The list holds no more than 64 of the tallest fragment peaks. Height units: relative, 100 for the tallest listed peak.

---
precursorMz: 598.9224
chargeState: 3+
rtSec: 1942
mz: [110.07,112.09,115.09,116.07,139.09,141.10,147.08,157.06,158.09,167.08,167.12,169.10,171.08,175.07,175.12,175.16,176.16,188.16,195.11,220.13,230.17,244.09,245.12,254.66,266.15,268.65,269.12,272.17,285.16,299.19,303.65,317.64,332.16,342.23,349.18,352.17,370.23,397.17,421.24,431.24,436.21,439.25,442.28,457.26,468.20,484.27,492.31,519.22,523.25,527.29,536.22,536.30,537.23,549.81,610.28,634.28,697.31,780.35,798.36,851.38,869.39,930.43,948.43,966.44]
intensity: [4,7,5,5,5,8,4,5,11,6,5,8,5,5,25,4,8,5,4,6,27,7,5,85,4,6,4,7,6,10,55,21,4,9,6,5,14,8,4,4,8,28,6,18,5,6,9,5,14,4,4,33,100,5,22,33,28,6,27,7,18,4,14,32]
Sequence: [TMT6plex]-S[Phospho]AS[Phospho]PPPATSSSSSSR
ID confidence: secure, 99%
Chemical formula: C63[13C]4H114N19[15N]O33P2; Calculated monoisotopic mass: 1793.7437 Da; Explained intensity: 54%; Bonds covered: 11 of 14; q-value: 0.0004; Protein: Splicing factor, arginine/serine-rich 19 (SCAF1, Q9H7N4); Protein positions: 612-626; Organism: Homo sapiens; Observed mass: 1793.745 Da; Order not fixed by the main ion series: S3-P5
Marked peaks:
112.09	imm R-NH3
141.10	int PA-CO
147.08	int SS-CO
157.06	int SS-H2O
158.09	y1-NH3
167.12	int PP-CO
169.10	int PA
175.07	int SS
175.12	y1
195.11	int PP
230.17	intact tag
245.12	y2-NH3
266.15	int PPA
332.16	y3-NH3
349.18	y3
370.23	b2-H3PO4
397.17	b1
436.21	y4
468.20	b2
523.25	y5
537.23	b3-H3PO4
610.28	y6
634.28	b4-H3PO4
697.31	y7
780.35	y8-H2O
798.36	y8
851.38	y9-H2O
869.39	y9
948.43	y10-H2O
966.44	y10

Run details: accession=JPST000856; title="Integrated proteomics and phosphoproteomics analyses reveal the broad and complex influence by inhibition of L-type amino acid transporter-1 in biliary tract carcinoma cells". The analysed material came from Homo sapiens. Experimental condition: strain: KKU-100; material: biliary tract cancer cells; extract: IMAC phosphopeptide enrichment. Proteolysis: trypsin. Spectra from Q Exactive.